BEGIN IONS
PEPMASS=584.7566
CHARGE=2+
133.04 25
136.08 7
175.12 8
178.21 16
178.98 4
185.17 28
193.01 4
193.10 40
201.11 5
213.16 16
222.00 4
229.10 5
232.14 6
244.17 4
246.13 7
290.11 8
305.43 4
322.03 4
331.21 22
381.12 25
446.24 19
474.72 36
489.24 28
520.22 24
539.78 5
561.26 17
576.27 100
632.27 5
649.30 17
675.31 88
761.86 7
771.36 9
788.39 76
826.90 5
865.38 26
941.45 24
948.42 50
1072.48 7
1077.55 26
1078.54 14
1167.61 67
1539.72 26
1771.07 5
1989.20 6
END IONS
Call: GYC[Carbamidomethyl]LNDN[Deamidated]GVR, 99%
Elemental formula: C47H73N15O18S
Monoisotopic mass: 1167.4979 Da
Share of listed intensity explained: 44%
Backbone bonds with an ion: 7 of 9
From protein: Fumarylacetoacetase (LOC113499314, A0A7E5W5P6)
Neutral mass: 1167.499 Da
Order taken from the database: G1-Y2, G8-V9
Fragment annotation: 175.12 is y1 +R; 331.21 is y3 +GV; 446.24 is y4 +N[Deamidated]; 561.26 is y5 +D; 675.31 is y6 +N; 788.39 is y7 +L; 948.42 is y8 +C[Carbamidomethyl]; 474.72 is y8 2+; 381.12 is b3 +GYC[Carbamidomethyl]; 193.10 is a2; 133.04 is imm C(cam); 136.08 is imm Y

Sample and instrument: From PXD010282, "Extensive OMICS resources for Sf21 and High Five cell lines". Species listed for the study: Spodoptera frugiperda and Trichoplusia ni. Experimental condition: strain: High Five; material: cells; extract: tryptic peptides, high pH reversed-phase prefractionated; method: MaxQuant Andromeda peak list, HCD FTMS. For digestion, trypsin was used. Fragments with a clear isotope pattern were recalculated as singly charged ions.